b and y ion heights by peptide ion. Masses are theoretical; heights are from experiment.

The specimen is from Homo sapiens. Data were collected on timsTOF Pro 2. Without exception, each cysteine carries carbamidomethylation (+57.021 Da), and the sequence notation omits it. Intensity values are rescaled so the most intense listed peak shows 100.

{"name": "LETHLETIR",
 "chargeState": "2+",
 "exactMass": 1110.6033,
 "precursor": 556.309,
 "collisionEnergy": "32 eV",
 "mz": [768.436,869.484,481.241,631.377,518.293,243.134,998.527,594.325,344.182,389.251,723.367,824.415],
 "y": [100.0,95.2,88.9,62.1,43.5,38.7,37.9,31.6,29.7,20.1,19.0,17.8],
 "ion": ["y6","y7","b4","y5","y4","b2","y8","b5","b3","y3","b6","b7"]}

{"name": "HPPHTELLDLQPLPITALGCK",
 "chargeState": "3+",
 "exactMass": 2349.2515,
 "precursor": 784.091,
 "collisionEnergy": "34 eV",
 "mz": [925.489,859.471,430.239,1069.607,350.164,1281.659,641.333,689.859,520.762,463.248,1058.577,577.304,1153.600,794.928,1040.516,649.334,599.337,535.307,477.249,699.321,1197.666,812.405,972.555,406.706],
 "y": [100.0,79.6,62.4,62.4,54.8,54.1,53.8,48.4,48.0,46.6,44.4,40.1,39.8,38.7,38.4,36.5,35.8,35.1,31.2,27.6,27.2,26.2,12.5,9.0],
 "ion": ["b8","y8","y8++","y10","b6++","b11","b11++","b12++","b9++","b8++","y19++","b10++","b10","b14++","b9","y6","y11++","y10++","y4","b6","y11","b7","y9","b7++"]}

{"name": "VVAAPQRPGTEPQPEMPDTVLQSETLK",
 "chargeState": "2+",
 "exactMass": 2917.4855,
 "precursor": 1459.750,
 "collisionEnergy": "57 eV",
 "mz": [1230.658,818.462,977.553,490.287,1106.595,1331.707],
 "y": [100.0,84.9,75.3,71.2,61.6,38.4],
 "ion": ["y11","y7","b10","y4","b11","b13"]}

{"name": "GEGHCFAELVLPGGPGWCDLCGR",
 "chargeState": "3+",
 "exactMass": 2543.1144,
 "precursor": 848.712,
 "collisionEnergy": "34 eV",
 "mz": [560.737,666.285,444.669,882.912,501.211,1120.466,1100.483,550.745,722.827,620.282,1331.562,888.331,392.171,1001.415,712.835,780.313,1213.567,1444.646],
 "y": [100.0,98.3,60.4,60.4,58.3,52.3,48.9,47.2,39.6,36.2,35.3,34.5,30.6,28.9,23.8,23.8,22.6,15.7],
 "ion": ["y9++","y12++","b8++","b17++","b9++","y9","b10","b10++","y13++","y5","y12","b8","y3","b9","b14++","y6","b11","y13"]}

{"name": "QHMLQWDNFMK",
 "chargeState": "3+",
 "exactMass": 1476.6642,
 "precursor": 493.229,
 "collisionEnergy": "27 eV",
 "mz": [397.165,539.265,425.222,638.308,510.249,840.371,654.292,939.414,968.429],
 "y": [100.0,57.9,52.9,51.1,49.3,37.1,31.2,21.7,14.0],
 "ion": ["b3","y4","y3","b5","b4","y6","y5","b7","y7"]}

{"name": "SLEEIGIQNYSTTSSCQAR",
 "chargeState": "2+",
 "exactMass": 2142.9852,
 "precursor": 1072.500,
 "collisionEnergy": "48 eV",
 "mz": [629.314,572.293,708.309,330.166,870.457,1572.707,534.245,910.405,1274.543,1147.563,809.357,997.437,742.398,459.209,1402.602,1160.500],
 "y": [100.0,97.9,89.4,79.4,75.9,65.2,61.7,55.3,53.9,53.2,51.8,47.5,42.6,37.6,36.2,23.4],
 "ion": ["b6","b5","y6","b3","b8","y14","y4","y8","y11","b10","y7","y9","b7","b4","y12","y10"]}